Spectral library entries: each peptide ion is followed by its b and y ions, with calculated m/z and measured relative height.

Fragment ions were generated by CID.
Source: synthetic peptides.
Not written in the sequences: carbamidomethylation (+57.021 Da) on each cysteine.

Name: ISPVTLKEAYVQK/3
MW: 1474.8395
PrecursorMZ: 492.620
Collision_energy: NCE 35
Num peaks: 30
147.113 1 y1
201.123 14 b2
269.155 1 y4(2+)
275.171 1 y2
298.176 1 b3
304.674 1 y5(2+)
369.195 1 y6(2+)
370.239 1 b7(2+)
374.240 1 y3
397.245 1 b4
433.243 1 y7(2+)
434.761 1 b8(2+)
470.279 1 b9(2+)
498.292 1 b5
537.303 1 y4
540.308 2 y9(2+)
589.843 2 y10(2+)
601.345 1 b11(2+)
608.340 1 y5
611.376 1 b6
638.369 100 y11(2+)
665.374 1 b12(2+)
681.885 25 y12(2+)
737.383 1 y6
739.471 1 b7
865.478 1 y7
868.514 1 b8
939.551 1 b9
978.562 1 y8
1079.609 1 y9

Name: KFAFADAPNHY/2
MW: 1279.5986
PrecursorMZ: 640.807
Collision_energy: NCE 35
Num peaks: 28
182.081 1 y1
276.171 6 b2
283.160 1 b5(2+)
301.140 3 y5(2+)
319.140 14 y2
347.208 7 b3
376.192 1 b7(2+)
394.172 1 y7(2+)
424.719 1 b8(2+)
433.183 4 y3
467.706 3 y8(2+)
494.276 14 b4
503.225 1 y9(2+)
530.236 22 y4
550.270 100 b10(2+)
565.313 14 b5
576.759 12 y10(2+)
601.273 87 y5
680.340 73 b6
716.300 23 y6
751.377 20 b7
787.337 27 y7
848.430 4 b8
934.405 24 y8
962.473 30 b9
1005.442 39 y9
1099.532 4 b10
1152.511 44 y10

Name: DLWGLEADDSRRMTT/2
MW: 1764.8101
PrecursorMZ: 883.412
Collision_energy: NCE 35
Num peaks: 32
352.154 1 y3
415.198 1 b3
433.711 3 y7(2+)
472.219 6 b4
491.225 1 y8(2+)
508.255 3 y4
526.743 6 y9(2+)
585.303 5 b5
591.264 1 y10(2+)
647.806 2 y11(2+)
664.356 1 y5
676.317 4 y12(2+)
707.839 7 b12(2+)
714.346 4 b6
751.388 22 y6
769.357 8 y13(2+)
773.359 3 b13(2+)
785.383 4 b7
823.883 7 b14(2+)
825.899 100 y14(2+)
866.415 14 y7
900.410 3 b8
981.442 1 y8
1015.437 2 b9
1052.479 3 y9
1102.469 1 b10
1181.521 1 y10
1258.570 2 b11
1294.606 1 y11
1351.627 1 y12
1414.671 1 b12
1537.706 1 y13

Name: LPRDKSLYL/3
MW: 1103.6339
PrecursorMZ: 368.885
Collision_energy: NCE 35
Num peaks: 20
132.102 11 y1
184.126 1 b3(2+)
211.144 1 b2
241.640 1 b4(2+)
295.165 3 y2
305.687 1 b5(2+)
312.192 1 y5(2+)
349.203 1 b6(2+)
369.705 1 y6(2+)
405.745 6 b7(2+)
408.249 1 y3
447.756 2 y7(2+)
482.272 1 b4
487.277 100 b8(2+)
495.281 1 y4
496.282 41 y8(2+)
610.367 1 b5
623.376 1 y5
697.399 1 b6
738.403 1 y6

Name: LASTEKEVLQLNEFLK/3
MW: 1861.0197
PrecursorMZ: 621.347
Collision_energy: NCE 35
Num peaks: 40
185.128 3 b2
260.197 1 y2
272.160 1 b3
325.679 1 y5(2+)
373.208 1 b4
380.198 1 b7(2+)
382.221 2 y6(2+)
407.265 2 y3
429.732 3 b8(2+)
446.250 8 y7(2+)
486.274 7 b9(2+)
502.792 6 y8(2+)
536.308 4 y4
550.303 16 b10(2+)
552.327 1 y9(2+)
606.845 10 b11(2+)
630.346 1 b6
650.351 18 y5
663.867 1 b12(2+)
680.895 5 y11(2+)
728.388 2 b13(2+)
745.417 7 y12(2+)
759.388 1 b7
763.435 22 y6
795.940 9 y13(2+)
801.922 5 b14(2+)
839.457 100 y14(2+)
858.457 22 b8
858.464 22 b15(2+)
874.975 7 y15(2+)
891.493 16 y7
971.541 5 b9
1004.578 2 y8
1099.599 2 b10
1103.646 1 y9
1212.683 1 b11
1232.688 1 y10
1360.783 1 y11
1455.769 1 b13
1602.837 1 b14

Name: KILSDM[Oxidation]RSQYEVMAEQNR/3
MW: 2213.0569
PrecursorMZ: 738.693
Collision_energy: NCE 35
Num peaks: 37
209.114 1 y3(2+)
242.186 1 b2
279.168 1 b5(2+)
289.162 4 y2
309.154 3 y5(2+)
355.270 5 b3
417.220 7 y3
424.208 4 y7(2+)
430.737 3 b7(2+)
474.253 2 b8(2+)
538.282 7 b9(2+)
546.263 16 y4
557.329 18 b5
570.261 2 y9(2+)
617.300 25 y5
619.814 10 b10(2+)
684.335 36 b11(2+)
704.365 3 b6
748.341 19 y6
755.857 1 y12(2+)
799.389 9 b13(2+)
829.375 51 y13(2+)
847.409 14 y7
860.466 5 b7
886.888 7 y14(2+)
899.429 10 b15(2+)
930.404 35 y15(2+)
947.498 3 b8
963.458 7 b16(2+)
976.452 9 y8
986.946 100 y16(2+)
1020.480 6 b17(2+)
1043.488 78 y17(2+)
1139.515 9 y9
1354.606 2 y11
1466.731 1 b12
1668.808 1 b14

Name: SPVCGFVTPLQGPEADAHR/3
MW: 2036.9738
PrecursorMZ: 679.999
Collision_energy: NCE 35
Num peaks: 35
249.625 1 y4(2+)
284.160 16 b3
285.143 4 y5(2+)
312.178 7 y2
383.215 18 y3
398.191 40 y7(2+)
426.702 54 y8(2+)
444.191 12 b4
490.731 15 y9(2+)
498.242 28 y4
501.213 6 b5
547.273 11 y10(2+)
569.279 32 y5
595.799 60 y11(2+)
646.323 55 y12(2+)
648.281 29 b6
695.857 15 y13(2+)
698.322 10 y6
747.349 28 b7
769.392 21 y14(2+)
795.374 78 y7
797.902 71 y15(2+)
848.397 82 b8
852.396 100 y8
877.918 93 y16(2+)
927.452 30 y17(2+)
932.438 9 b18(2+)
945.450 11 b9
980.454 26 y9
1058.534 28 b10
1093.538 2 y10
1186.593 18 b11
1190.591 5 y11
1243.614 15 b12
1291.639 1 y12

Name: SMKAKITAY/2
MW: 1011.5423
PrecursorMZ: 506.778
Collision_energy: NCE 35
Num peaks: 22
182.081 29 y1
219.080 13 b2
253.118 19 y2
273.657 1 b5(2+)
298.176 1 y5(2+)
330.199 1 b6(2+)
347.175 4 b3
354.166 6 y3
380.723 5 b7(2+)
397.742 100 y7(2+)
416.241 35 b8(2+)
418.212 17 b4
463.262 15 y8(2+)
467.250 6 y4
546.307 10 b5
595.345 25 y5
659.391 20 b6
666.382 65 y6
760.439 20 b7
794.477 52 y7
831.476 25 b8
925.518 1 y8

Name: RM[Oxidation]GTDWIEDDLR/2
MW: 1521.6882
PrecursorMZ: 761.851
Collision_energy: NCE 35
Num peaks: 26
288.203 100 y2
304.144 1 b2
361.165 1 b3
382.163 3 b6(2+)
403.230 19 y3
438.705 1 b7(2+)
462.213 1 b4
503.227 1 b8(2+)
518.257 8 y4
531.249 1 y8(2+)
560.740 3 b9(2+)
577.240 33 b5
618.253 2 b10(2+)
647.299 2 y5
674.796 2 b11(2+)
683.801 1 y11(2+)
876.403 3 b7
946.463 57 y7
1005.446 8 b8
1061.490 1 y8
1120.473 20 b9
1162.537 1 y9
1219.559 4 y10
1235.500 84 b10
1348.584 4 b11
1366.594 2 y11